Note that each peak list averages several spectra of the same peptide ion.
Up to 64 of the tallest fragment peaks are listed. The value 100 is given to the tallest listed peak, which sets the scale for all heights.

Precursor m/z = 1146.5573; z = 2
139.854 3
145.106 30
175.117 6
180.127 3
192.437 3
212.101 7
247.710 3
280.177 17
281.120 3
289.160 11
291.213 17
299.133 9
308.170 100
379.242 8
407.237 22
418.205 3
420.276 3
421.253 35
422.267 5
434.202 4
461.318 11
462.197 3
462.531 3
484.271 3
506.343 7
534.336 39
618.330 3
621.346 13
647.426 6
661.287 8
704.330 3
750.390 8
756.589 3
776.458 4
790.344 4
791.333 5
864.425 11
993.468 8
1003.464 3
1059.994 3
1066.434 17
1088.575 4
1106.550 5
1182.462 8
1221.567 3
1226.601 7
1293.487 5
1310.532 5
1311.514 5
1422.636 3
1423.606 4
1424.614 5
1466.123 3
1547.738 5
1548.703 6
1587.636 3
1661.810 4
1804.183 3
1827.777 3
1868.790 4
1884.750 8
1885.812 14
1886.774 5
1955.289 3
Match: (+144.10)-YILLES(+79.97)QDIENEC(+57.02)GLK(+144.10)
Estimated confidence: very high
Modified residues: an iTRAQ 4-plex tag on the N-terminus, phosphorylation on S6, carbamidomethylation on C13 and an iTRAQ 4-plex tag on K16; Share of listed intensity explained: 56%; Bond coverage: 13 of 15; Order taken from the database: S6-Q7, G14-L15
Interpreted peaks:
  145.106 intact tag
  280.177 a1
  291.213 y1
  308.170 b1
  421.253 b2
  461.318 y3
  506.343 a3
  534.336 b3
  621.346 y4
  647.426 b4
  750.390 y5
  776.458 b5
  864.425 y6
  993.468 y7
  1088.575 b8-H3PO4
  1106.550 y8
  1221.567 y9

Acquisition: Source species: Plasmodium falciparum. Ion dissociation was performed by HCD.